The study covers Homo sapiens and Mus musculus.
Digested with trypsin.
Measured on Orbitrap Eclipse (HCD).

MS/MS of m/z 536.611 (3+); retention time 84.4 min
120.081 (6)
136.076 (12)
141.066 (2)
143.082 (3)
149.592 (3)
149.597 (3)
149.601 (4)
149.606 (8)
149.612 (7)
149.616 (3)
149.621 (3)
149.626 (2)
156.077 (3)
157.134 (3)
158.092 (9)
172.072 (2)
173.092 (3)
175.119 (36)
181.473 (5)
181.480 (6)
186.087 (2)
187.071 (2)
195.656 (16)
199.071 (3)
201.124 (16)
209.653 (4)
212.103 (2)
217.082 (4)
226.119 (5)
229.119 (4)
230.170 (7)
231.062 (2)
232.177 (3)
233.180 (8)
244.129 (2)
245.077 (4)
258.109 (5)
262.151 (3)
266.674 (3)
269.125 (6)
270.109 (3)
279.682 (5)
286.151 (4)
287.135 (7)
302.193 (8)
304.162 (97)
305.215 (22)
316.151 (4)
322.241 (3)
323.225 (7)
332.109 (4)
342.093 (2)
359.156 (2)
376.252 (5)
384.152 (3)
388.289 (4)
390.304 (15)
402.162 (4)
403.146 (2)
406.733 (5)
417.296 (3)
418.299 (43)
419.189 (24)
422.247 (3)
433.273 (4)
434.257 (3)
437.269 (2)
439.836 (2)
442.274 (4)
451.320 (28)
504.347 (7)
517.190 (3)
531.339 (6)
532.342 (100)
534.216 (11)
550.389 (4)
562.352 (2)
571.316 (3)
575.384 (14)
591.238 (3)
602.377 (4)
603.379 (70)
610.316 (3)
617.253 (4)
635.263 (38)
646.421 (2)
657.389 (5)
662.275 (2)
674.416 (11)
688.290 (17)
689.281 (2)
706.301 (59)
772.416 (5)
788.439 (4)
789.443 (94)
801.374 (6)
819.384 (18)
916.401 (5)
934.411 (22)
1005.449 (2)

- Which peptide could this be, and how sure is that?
  (+304.21)-INAAN(+0.98)IATDDER, confident

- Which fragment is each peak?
  143.082: internal AA, 158.092: y1-NH3, 173.092: internal AT, 175.119: y1, 186.087: internal NA, 187.071: internal AN(+0.98), 199.071: internal TD-H2O, 201.124: internal N(+0.98)I-CO, 217.082: internal TD, 229.119: internal N(+0.98)I, 231.062: internal DD, 245.077: internal DE, 258.109: internal AAN(+0.98), 286.151: y2-H2O, 287.135: y2-NH3, 304.162: y2, 305.215: intact tag, 332.109: internal TDD, 390.304: a1, 402.162: y3-NH3, 403.146: internal ATDD, 418.299: b1, 419.189: y3, 504.347: a2, 517.190: y4-NH3, 532.342: b2, 534.216: y4, 575.384: a3, 603.379: b3, 617.253: y5-H2O, 635.263: y5, 646.421: a4, 657.389: b4-NH3, 674.416: b4, 688.290: y6-H2O, 689.281: y6-NH3, 706.301: y6, 772.416: b5-NH3, 789.443: b5, 801.374: y7-H2O, 819.384: y7, 916.401: y8-H2O, 934.411: y8, 1005.449: y9

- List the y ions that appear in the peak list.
  y1, y2, y3, y4, y5, y6, y7, y8 and y9.

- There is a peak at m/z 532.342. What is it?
  m/z 532.342, ion b2, the first 2 residues (IN), charge 1+.